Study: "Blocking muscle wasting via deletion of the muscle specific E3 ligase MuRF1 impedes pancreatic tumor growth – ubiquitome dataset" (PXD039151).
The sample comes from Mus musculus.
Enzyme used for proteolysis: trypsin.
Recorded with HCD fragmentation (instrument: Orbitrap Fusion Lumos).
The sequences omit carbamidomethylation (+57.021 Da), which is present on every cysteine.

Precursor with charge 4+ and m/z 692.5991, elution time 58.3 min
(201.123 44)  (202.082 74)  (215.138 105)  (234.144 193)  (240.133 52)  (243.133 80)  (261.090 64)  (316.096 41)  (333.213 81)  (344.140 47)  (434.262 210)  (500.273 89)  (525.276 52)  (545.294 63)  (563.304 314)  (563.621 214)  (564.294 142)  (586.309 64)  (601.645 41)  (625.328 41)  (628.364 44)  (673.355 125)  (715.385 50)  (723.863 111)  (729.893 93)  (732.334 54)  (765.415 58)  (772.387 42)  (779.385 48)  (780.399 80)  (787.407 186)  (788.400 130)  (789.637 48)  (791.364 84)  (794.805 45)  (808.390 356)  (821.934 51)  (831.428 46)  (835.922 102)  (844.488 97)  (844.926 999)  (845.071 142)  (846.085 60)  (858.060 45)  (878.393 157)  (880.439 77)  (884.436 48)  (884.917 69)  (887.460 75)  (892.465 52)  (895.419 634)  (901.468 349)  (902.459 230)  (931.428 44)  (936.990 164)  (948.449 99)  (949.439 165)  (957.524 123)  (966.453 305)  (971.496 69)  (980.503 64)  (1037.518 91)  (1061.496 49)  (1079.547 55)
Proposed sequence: LEKEKSELKMEIDDLASNMETVSK
Match confidence: 99%
Modified residues: none; Formula: C116H199N29O44S2; Calculated monoisotopic mass: 2766.3667 Da; Mass error: +0.2 ppm; Protein: Myosin-4 (Myh4, Q5SX39); Location: 1221-1244; Species: Mus musculus
Explained peaks: 201.123 int. TV, 202.082 int. SN, 215.138 a2, 234.144 y2, 243.133 b2, 261.090 int. ME, 333.213 y3, 434.262 y4, 500.273 b4, 525.276 b13 3+, 545.294 y5-H2O, 563.304 y5, 563.621 b14 3+, 628.364 b5, 673.355 b11 2+, 715.385 b6, 729.893 b12 2+, 787.407 b13 2+, 791.364 y7-NH3, 808.390 y7, 835.922 b14-H2O 2+, 844.926 b14 2+, 878.393 y8-NH3, 892.465 b15-H2O 2+, 895.419 y8, 901.468 b15 2+, 936.990 b16 2+, 948.449 y9-H2O, 949.439 y9-NH3, 957.524 b8, 966.453 y9, 971.496 b17-H2O 2+, 980.503 b17 2+, 1037.518 b18 2+, 1061.496 y19-H2O 2+, 1079.547 y10